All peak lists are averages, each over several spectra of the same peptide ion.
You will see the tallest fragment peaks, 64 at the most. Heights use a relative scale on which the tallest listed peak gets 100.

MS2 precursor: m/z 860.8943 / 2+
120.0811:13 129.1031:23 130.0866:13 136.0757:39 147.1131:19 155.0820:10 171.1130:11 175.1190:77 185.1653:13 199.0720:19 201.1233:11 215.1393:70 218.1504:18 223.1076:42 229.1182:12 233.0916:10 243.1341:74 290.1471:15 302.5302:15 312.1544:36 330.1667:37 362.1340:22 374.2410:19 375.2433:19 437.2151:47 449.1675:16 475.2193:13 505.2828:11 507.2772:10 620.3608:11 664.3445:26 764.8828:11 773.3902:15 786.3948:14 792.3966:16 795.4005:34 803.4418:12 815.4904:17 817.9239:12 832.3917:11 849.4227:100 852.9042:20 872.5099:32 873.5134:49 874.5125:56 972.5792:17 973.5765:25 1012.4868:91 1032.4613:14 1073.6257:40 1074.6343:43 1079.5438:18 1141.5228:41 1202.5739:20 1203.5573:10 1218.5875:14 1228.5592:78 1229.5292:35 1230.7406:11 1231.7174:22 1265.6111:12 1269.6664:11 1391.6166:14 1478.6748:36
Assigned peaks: 120.0811 is immonium F, 136.0757 is immonium Y, 175.1190 is y1, 215.1393 is a2, 243.1341 is b2, 290.1471 is y2, 312.1544 is b3-H2O, 330.1667 is b3, 437.2151 is y3, 475.2193 is b4-H2O, 664.3445 is y5, 792.3966 is y6, 832.3917 is y7-NH3, 849.4227 is y7, 1012.4868 is y8, 1141.5228 is y9, 1228.5592 is y10, 1391.6166 is y11
First choice: LESYSEYGQNIFDR [99%]
PTMs: none
Monoisotopic mass: 1719.7740 Da
Explained intensity: 46%
Source protein: Serine/threonine kinase YeaG (yeaG, P0ACY3)
Location: 492-505
Species: Escherichia coli
Residues whose order the peaks leave open: L1-E2, N10-I11

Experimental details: Sample organism: Escherichia coli. Fragmentation used: HCD.